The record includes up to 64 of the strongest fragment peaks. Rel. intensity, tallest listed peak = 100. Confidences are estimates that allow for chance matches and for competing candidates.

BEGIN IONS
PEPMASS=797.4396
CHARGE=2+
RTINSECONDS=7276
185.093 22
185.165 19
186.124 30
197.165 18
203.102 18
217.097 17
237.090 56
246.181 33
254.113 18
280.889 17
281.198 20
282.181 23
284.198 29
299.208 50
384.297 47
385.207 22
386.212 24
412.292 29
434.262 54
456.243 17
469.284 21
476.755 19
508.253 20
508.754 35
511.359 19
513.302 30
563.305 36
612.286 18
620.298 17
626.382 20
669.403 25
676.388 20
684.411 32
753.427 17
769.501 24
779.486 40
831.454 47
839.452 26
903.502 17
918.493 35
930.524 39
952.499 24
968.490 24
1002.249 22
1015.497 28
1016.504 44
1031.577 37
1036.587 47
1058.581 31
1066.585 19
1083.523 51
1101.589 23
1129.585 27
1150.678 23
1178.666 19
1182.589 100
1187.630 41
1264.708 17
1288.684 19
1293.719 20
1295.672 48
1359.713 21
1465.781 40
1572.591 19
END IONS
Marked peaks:
y2: 246.181
y4: 434.262
y5: 563.305
y6: 676.388
y7: 839.452
y8: 968.490
y9: 1083.523
y10: 1182.589
y11: 1295.672
y13: 1465.781
b2: 186.124
b3: 299.208
b4: 412.292
b5: 511.359
b6: 626.382
b8: 918.493
b9: 1031.577
b3-H2O: 281.198
b3-NH3: 282.181
a4: 384.297
internal-GII: 284.198
Shortlist: {"KGIIVDEYLETSVK": "very high, 99%"}
PTMs: none; Calculated monoisotopic mass: 1592.8661 Da; Share of listed intensity explained: 41%; Organism: Chlorobaculum tepidum; Observed mass: 1592.865 Da
Likely interfering peptide: FSATEQVDVIVTER, charge 2, m/z 797.41; its peaks: y7 831.454, y8 930.524, y9 1058.581, y10 1187.630, y12 1359.713

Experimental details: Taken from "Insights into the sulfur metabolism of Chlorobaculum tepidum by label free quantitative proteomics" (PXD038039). Species: Chlorobaculum tepidum TLS. The sample: material: whole cell lysate; time: 20 hours post incubation. The protein sample was treated with trypsin for digestion. Fragmentation | HCD.